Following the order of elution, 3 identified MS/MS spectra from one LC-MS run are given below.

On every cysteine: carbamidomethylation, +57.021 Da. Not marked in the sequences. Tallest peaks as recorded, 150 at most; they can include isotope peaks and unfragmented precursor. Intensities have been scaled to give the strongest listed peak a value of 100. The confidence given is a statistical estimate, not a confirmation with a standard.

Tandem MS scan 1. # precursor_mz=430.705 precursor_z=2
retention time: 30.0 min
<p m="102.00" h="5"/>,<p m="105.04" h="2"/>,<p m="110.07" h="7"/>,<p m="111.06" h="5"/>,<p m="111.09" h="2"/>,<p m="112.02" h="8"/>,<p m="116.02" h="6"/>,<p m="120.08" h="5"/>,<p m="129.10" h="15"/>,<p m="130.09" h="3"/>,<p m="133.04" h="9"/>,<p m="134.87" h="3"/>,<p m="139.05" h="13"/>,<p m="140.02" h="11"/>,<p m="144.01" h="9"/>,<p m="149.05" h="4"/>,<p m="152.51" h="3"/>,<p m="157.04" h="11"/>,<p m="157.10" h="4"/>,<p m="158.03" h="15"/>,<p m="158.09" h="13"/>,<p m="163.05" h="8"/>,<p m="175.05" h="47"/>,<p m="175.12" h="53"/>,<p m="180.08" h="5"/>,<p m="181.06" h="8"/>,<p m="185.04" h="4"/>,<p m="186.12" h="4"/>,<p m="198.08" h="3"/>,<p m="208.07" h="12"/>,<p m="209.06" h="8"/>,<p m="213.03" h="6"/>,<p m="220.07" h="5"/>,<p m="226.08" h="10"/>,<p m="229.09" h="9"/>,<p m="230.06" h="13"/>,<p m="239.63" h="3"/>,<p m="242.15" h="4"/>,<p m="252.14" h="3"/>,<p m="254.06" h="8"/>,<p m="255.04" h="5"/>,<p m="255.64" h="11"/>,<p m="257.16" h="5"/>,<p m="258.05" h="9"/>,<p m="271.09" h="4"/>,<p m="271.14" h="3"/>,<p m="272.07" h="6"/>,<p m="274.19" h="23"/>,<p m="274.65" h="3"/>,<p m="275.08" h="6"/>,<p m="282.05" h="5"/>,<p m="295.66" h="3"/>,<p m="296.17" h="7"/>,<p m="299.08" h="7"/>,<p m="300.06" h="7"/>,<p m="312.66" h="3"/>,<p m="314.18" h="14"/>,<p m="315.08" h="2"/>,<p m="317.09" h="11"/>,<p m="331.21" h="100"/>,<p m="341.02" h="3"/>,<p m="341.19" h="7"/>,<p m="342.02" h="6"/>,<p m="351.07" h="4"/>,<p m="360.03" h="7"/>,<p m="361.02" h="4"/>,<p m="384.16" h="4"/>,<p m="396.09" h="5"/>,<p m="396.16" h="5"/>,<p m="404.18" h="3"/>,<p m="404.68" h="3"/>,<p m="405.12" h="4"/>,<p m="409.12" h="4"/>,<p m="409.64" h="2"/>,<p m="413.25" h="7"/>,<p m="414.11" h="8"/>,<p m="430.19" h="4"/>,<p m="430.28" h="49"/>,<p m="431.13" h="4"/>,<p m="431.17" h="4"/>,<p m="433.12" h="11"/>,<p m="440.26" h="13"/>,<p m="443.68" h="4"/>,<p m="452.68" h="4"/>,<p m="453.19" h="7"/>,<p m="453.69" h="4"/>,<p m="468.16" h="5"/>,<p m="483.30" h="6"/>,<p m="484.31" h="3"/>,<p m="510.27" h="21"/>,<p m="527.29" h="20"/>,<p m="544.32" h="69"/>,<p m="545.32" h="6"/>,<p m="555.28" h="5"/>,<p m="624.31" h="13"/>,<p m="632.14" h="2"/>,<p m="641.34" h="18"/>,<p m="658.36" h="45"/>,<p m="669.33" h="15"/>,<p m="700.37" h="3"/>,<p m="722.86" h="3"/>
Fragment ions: 175.12 -> y(1) +R, 274.19 -> y(2) +V, 331.21 -> y(3) +G, 544.32 -> y(5) +NV, 658.36 -> y(6) +N, 317.09 -> b(2) +(ac)-CN, 158.09 -> y(1)-NH3, 257.16 -> y(2)-NH3, 314.18 -> y(3)-NH3, 413.25 -> y(4)-NH3, 527.29 -> y(5)-NH3, 641.34 -> y(6)-NH3, 299.08 -> b(2)-H2O, 300.06 -> b(2)-NH3, 414.11 -> b(3)-NH3, 175.05 -> a(1), 129.10 -> VG-CO internal, 157.10 -> VG internal, 229.09 -> NN internal, 271.14 -> NVG internal, 133.04 -> imm(C(cam)), 545.32 -> y(5) M+1
Best hit: (ac)-CNNVGVR
Reliability: near certain
Close rivals: n/a
Molecular formula: C33H57N13O12S
Calculated mass: 859.3970 Da
Share of listed intensity explained: 49%

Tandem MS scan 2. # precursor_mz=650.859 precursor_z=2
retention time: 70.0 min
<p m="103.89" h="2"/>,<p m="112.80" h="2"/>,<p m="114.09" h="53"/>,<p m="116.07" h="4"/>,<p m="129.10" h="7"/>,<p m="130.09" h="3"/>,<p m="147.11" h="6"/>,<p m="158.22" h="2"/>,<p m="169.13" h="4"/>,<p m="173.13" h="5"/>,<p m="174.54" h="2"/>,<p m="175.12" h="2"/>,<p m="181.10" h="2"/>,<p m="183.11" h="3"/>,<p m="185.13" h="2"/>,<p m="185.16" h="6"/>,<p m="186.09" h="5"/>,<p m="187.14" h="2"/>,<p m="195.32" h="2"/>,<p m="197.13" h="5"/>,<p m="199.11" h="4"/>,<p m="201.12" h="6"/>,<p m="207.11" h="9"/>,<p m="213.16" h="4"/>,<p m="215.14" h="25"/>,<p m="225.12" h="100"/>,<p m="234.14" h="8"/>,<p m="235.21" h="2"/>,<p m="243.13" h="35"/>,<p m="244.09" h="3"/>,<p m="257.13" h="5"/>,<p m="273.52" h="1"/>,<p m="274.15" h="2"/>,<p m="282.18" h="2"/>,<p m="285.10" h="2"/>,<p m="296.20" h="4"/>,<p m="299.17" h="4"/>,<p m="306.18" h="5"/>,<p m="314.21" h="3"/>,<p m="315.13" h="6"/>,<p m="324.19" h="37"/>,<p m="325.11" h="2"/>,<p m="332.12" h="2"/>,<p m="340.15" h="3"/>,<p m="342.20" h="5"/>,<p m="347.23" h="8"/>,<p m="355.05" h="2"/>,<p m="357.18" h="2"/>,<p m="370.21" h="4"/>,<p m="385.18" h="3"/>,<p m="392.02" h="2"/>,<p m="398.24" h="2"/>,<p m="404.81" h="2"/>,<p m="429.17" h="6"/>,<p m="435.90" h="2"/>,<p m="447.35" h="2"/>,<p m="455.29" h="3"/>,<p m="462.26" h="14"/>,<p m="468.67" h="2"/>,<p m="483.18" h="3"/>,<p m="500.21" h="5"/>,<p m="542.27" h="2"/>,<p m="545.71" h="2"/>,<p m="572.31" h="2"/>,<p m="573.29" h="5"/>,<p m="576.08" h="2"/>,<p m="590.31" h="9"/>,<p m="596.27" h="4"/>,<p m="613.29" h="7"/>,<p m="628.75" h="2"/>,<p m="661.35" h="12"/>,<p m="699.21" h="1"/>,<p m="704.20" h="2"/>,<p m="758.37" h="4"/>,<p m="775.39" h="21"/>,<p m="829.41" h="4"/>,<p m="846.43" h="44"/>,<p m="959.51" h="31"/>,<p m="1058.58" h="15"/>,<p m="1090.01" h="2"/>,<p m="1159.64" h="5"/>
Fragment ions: 147.11 -> y(1) +K, 234.14 -> y(2) +S, 347.23 -> y(3) +L, 462.26 -> y(4) +D, 590.31 -> y(5) +Q, 661.35 -> y(6) +A, 775.39 -> y(7) +N, 846.43 -> y(8) +A, 959.51 -> y(9) +I, 1058.58 -> y(10) +V, 1159.64 -> y(11) +T, 243.13 -> b(2) +(ac)-VT, 342.20 -> b(3) +V, 455.29 -> b(4) +I, 129.10 -> y(1)-H2O, 130.09 -> y(1)-NH3, 573.29 -> y(5)-NH3, 758.37 -> y(7)-NH3, 829.41 -> y(8)-NH3, 225.12 -> b(2)-H2O, 324.19 -> b(3)-H2O, 114.09 -> a(1), 215.14 -> a(2), 314.21 -> a(3), 173.13 -> TV-CO internal, 183.11 -> TV-H2O internal, 185.13 -> IA internal, 185.16 -> VI-CO internal, 186.09 -> AN internal, 201.12 -> TV internal, 213.16 -> VI internal, 244.09 -> QD internal, 257.13 -> ANA internal, 299.17 -> IAN internal, 315.13 -> AQD internal, 357.18 -> QDL internal, 370.21 -> IANA internal, 398.24 -> VIAN internal, 429.17 -> NAQD internal
Best hit: (ac)-VTVIANAQDLSK
Reliability: near certain
Close rivals: n/a
Molecular formula: C56H97N15O20
Calculated mass: 1299.7034 Da
Share of listed intensity explained: 82%
Protein match: Butyrophilin subfamily 1 member A1 (BTN1A1, Q13410)

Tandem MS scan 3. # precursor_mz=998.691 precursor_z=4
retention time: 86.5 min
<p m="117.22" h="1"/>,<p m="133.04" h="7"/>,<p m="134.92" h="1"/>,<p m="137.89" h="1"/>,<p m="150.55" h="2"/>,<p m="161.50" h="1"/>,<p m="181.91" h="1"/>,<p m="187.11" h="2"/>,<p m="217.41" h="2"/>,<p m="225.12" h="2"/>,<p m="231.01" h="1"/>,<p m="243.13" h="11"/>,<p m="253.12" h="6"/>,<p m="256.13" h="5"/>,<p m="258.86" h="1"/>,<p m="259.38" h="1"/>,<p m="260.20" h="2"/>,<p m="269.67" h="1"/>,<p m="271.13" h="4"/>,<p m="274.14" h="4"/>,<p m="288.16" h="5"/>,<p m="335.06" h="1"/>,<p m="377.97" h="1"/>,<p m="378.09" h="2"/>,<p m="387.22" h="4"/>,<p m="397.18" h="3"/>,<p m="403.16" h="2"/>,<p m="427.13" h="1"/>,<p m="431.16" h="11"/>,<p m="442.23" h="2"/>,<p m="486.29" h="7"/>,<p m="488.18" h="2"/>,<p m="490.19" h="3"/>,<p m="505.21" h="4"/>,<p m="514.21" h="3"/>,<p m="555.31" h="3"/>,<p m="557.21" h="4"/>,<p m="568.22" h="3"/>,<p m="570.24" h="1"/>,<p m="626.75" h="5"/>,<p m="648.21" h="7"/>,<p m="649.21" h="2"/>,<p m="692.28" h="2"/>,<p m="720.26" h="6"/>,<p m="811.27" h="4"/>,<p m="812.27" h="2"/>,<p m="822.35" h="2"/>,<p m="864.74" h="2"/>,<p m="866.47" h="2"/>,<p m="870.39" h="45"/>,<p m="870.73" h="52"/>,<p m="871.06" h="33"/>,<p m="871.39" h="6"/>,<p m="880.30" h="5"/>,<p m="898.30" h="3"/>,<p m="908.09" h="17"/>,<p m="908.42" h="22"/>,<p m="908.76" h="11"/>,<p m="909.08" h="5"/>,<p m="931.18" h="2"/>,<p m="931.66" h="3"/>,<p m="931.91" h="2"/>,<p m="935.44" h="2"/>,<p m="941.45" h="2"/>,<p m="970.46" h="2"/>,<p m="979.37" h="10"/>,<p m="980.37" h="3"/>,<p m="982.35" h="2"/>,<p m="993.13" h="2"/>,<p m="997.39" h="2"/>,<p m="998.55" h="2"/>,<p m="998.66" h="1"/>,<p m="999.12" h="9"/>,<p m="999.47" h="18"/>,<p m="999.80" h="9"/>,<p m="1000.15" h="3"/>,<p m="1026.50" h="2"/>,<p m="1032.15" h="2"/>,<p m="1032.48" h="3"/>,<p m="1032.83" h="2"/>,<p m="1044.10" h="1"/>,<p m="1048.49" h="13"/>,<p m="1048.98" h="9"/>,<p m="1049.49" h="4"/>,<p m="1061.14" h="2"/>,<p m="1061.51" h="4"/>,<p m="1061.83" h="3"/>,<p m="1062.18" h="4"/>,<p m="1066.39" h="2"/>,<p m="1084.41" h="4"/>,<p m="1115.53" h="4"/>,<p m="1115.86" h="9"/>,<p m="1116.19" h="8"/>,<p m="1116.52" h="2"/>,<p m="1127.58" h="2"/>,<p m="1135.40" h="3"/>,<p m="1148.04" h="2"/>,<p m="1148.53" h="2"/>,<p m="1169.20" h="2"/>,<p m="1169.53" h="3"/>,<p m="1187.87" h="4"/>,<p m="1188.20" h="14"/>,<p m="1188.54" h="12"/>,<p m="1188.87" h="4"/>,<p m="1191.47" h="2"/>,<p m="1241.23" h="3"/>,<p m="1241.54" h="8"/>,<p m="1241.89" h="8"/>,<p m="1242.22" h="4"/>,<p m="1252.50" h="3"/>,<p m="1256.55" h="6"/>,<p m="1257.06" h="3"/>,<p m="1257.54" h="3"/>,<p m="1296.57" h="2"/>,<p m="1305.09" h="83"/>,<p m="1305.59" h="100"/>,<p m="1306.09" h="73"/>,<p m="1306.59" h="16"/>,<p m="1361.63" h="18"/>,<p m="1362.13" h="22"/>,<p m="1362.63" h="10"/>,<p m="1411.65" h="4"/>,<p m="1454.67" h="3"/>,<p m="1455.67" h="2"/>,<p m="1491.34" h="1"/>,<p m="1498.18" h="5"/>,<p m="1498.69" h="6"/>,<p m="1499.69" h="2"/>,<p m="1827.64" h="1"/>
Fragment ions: 260.20 -> y(2) +LK, 486.29 -> y(4) +PE, 866.47 -> y(8), 1026.50 -> y(9) +C, 1048.49 -> y(18)++, 1148.04 -> y(20)++ +AQ, 1256.55 -> y(22)++ +GC, 1305.09 -> y(23)++ +P, 870.39 -> y(23)+++, 1361.63 -> y(24)++ +L, 908.09 -> y(24)+++, 1454.67 -> y(26)++ +SV, 1498.18 -> y(27)++ +S, 1032.15 -> y(28)+++ +V, 1115.53 -> y(30)+++ +YS, 1187.87 -> y(32)+++ +GC, 1241.23 -> y(33)+++ +C, 271.13 -> b(2) +(ac)-DL, 431.16 -> b(3) +C, 488.18 -> b(4) +G, 648.21 -> b(5) +C, 811.27 -> b(6) +Y, 898.30 -> b(7) +S, 1084.41 -> b(9) +VS, 1296.57 -> y(23)-NH3++, 253.12 -> b(2)-H2O, 880.30 -> b(7)-H2O, 979.37 -> b(8)-H2O, 1066.39 -> b(9)-H2O, 1252.50 -> b(11)-H2O, 243.13 -> a(2), 403.16 -> a(3), 187.11 -> SV internal, 256.13 -> SVS-H2O internal, 274.14 -> SVS internal, 378.09 -> CGC internal, 387.22 -> SSVL internal, 514.21 -> PGCAQ internal, 133.04 -> imm(C(cam)), 812.27 -> b(6) M+1, 870.73 -> y(23)+++ M+1, 871.06 -> y(23)+++ M+2, 871.39 -> y(23)+++ M+3, 908.42 -> y(24)+++ M+1, 908.76 -> y(24)+++ M+2, 980.37 -> b(8)-H2O M+1, 1032.48 -> y(28)+++ M+1, 1048.98 -> y(18)++ M+1, 1049.49 -> y(18)++ M+2, 1188.20 -> y(32)+++ M+1, 1188.54 -> y(32)+++ M+2, 1188.87 -> y(32)+++ M+3, 1305.59 -> y(23)++ M+1, 1306.09 -> y(23)++ M+2, 1306.59 -> y(23)++ M+3, 1362.13 -> y(24)++ M+1, 1362.63 -> y(24)++ M+2, 1498.69 -> y(27)++ M+1
Best hit: (ac)-DLCGCYSVSSVLPGCAQPWNHGETFTCTAAHPELK
Reliability: near certain
Close rivals: n/a
Molecular formula: C171H255N47O56S4
Calculated mass: 3990.7434 Da
Share of listed intensity explained: 77%

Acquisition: The sample originates from Homo sapiens. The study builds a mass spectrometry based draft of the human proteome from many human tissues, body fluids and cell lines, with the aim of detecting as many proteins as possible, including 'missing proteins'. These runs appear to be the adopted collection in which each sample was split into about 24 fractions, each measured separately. Digested with trypsin. Precursor fragmentation: HCD.